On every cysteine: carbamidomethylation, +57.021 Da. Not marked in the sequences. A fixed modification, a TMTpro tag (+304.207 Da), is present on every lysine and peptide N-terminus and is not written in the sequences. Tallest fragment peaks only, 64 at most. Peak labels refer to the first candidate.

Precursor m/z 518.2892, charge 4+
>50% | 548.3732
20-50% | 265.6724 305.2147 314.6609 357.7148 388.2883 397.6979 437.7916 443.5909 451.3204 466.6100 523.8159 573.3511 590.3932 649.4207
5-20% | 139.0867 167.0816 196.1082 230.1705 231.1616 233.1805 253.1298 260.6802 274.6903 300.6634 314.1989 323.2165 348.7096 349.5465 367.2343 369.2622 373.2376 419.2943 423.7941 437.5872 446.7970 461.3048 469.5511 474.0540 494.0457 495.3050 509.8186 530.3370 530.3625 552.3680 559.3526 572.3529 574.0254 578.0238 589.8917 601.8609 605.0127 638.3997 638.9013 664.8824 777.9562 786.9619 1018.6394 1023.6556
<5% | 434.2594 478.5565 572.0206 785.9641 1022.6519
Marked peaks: 451.3204: y1, 552.3680: y2, 649.4207: y3, 589.8917: y5++, 231.1616: b1++, 314.6609: b2++, 664.8824: y6-NH3++, 530.3370: b2-H3PO4, 265.6724: b2-H3PO4++, 314.1989: b3-H3PO4++, 397.6979: b4-H3PO4++, 305.2147: whole tag, 590.3932: y5++ isotope
Suggested sequence: RS(ph)PS(ph)PKPTK
Match confidence: 0.99
Competing matches: none
Modifications: phosphorylation on S2 and phosphorylation on S4 | Bonds covered: 6 of 8 | Source protein: RNA-binding protein with serine-rich domain 1 (RNPS1, Q15287) | Location: 154-162 | Organism: Homo sapiens | Precursor neutral mass: 2069.128 Da | Order not fixed by the main ion series: P3-S4, P5-K6

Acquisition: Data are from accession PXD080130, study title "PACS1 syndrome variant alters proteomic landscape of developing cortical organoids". Material from Homo sapiens was analysed. Experimental condition: material: cortical organoids. The enzyme used for digestion was trypsin. Fragmentation by HCD; spectra measured on Orbitrap Fusion Lumos.